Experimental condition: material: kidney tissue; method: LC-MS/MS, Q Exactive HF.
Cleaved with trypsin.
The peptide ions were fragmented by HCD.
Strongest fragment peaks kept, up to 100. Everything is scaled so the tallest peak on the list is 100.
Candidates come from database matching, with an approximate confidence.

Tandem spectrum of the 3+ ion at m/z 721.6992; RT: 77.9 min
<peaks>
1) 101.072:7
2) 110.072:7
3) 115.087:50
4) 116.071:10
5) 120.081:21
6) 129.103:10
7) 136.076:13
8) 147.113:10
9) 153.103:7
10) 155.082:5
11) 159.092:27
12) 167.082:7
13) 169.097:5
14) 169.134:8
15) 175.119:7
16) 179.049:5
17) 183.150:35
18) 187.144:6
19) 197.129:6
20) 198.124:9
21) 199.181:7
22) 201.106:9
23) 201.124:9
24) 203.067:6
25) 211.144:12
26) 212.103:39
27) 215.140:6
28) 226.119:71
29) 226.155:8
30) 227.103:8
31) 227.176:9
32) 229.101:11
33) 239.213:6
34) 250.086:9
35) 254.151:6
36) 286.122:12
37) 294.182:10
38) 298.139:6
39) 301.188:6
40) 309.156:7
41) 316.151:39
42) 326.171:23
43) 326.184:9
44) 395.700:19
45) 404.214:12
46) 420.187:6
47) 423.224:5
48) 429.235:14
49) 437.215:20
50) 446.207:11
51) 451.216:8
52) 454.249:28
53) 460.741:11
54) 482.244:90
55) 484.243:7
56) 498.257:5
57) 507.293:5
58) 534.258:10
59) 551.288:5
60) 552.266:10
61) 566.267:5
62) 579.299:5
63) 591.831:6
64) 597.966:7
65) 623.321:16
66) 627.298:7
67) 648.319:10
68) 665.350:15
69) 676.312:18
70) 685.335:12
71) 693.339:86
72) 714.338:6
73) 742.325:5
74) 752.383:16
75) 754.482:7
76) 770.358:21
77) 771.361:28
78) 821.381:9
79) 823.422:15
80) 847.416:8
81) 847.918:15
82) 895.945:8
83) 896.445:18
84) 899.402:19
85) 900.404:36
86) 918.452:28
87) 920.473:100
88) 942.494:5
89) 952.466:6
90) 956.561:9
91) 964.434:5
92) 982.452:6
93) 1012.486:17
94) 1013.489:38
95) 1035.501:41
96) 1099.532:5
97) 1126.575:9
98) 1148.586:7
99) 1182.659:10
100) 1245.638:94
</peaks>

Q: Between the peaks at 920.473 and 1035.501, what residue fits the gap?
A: The residue matching the gap of 115.028 is aspartate (D), residue mass 115.027.

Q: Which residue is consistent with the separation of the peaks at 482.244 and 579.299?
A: A difference of 97.055 is observed; it matches proline (P), residue mass 97.053.

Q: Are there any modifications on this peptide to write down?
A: None.

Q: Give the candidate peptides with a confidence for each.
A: PMGPVPNPQPIDPASLEEFK
Certainty: 99%
Could also be: n/a

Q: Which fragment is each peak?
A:
* 101.07 = Q immonium
* 120.08 = F immonium
* 129.10 = y1-H2O
* 147.11 = y1
* 201.11 = a2
* 229.10 = b2
* 254.15 = internal GPV
* 286.12 = b3
* 294.18 = y2
* 309.16 = internal PNP
* 326.17 = internal PID
* 423.22 = y3
* 437.22 = internal PNPQ
* 454.25 = a5
* 460.74 = y8++
* 482.24 = b5
* 498.26 = internal PASLE
* 534.26 = y4-H2O
* 552.27 = y4
* 579.30 = b6
* 623.32 = y11++
* 627.30 = internal PASLEE
* 648.32 = y5-NH3
* 665.35 = y5
* 676.31 = b7-NH3
* 693.34 = b7
* 752.38 = y6
* 823.42 = y7
* 918.45 = b9
* 920.47 = y8
* 1035.50 = y9
* 1148.59 = y10
* 1245.64 = y11

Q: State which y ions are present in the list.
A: y1, y2, y3, y4, y5, y6, y7, y8, y9, y10 and y11.

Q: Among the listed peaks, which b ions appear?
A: b2, b3, b5, b6, b7 and b9.

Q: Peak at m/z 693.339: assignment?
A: m/z 693.339 represents b7, namely the first 7 residues (PMGPVPN), charge 1+.

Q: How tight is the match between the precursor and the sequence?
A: The error is +1.8 ppm relative to the theoretical m/z of 721.6979.